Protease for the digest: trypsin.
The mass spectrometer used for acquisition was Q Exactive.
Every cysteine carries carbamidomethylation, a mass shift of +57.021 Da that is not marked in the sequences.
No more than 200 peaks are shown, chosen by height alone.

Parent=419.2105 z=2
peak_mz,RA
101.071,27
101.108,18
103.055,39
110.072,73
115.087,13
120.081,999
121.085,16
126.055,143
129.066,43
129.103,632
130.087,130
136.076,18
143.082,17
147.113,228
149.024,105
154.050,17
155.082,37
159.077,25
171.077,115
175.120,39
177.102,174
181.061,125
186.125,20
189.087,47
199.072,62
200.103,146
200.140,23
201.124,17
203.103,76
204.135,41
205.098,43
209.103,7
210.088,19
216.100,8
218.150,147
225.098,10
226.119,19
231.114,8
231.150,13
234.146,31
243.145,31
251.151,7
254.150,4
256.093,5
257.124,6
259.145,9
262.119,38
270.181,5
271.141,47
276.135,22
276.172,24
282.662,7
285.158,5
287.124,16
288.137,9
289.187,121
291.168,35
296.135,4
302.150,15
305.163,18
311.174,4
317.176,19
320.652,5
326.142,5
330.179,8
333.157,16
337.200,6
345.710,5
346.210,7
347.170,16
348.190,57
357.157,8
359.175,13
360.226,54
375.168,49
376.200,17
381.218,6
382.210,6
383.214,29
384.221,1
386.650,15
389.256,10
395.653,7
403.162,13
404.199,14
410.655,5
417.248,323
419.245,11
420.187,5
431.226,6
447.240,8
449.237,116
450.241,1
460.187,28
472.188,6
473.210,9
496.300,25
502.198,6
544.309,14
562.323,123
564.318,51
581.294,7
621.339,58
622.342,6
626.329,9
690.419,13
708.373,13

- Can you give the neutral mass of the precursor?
  836.406 Da, found by subtracting 1.00728 from the m/z and multiplying the difference by 2.

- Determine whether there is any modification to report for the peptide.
  None.

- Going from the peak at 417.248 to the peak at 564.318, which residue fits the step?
  The step is 147.070; phenylalanine (F) has residue mass 147.068 and matches it.

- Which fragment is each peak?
  y1 at 147.113, y2 at 218.150, y3 at 289.187, y4 at 360.226, y5 at 417.248, y6 at 564.318, y6^2+ at 282.662, y7 at 621.339, y7^2+ at 311.174, y8 at 708.373, y1-H2O at 129.103, y1-NH3 at 130.087, y2-H2O at 200.140, y2-NH3 at 201.124, b2-H2O at 199.072, b3-H2O at 256.093, b4-H2O at 403.162, b5-H2O at 460.187, a2 at 189.087, int GA-CO at 101.071, int AA-CO at 115.087, int GA at 129.066, int AA at 143.082, int GF-CO at 177.102, int GAA at 200.103, int GF at 205.098, int GFG at 262.119, int GAAA at 271.141, int FGA at 276.135, int GFGA at 333.157, int FGAA at 347.170, imm. K at 101.108, imm. F at 120.081, imm. F 13C at 121.085, y7 13C at 622.342

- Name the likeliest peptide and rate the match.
  ESGFGAAAK
ID confidence: near certain, 99%
Probably co-isolated: FKITGSGK/2 at m/z 419.25, with y2 at 204.135, b2 at 276.172, y3 at 291.168, y4 at 348.190, b3 at 389.256, y5 at 449.237, y6 at 562.323, y7 at 690.419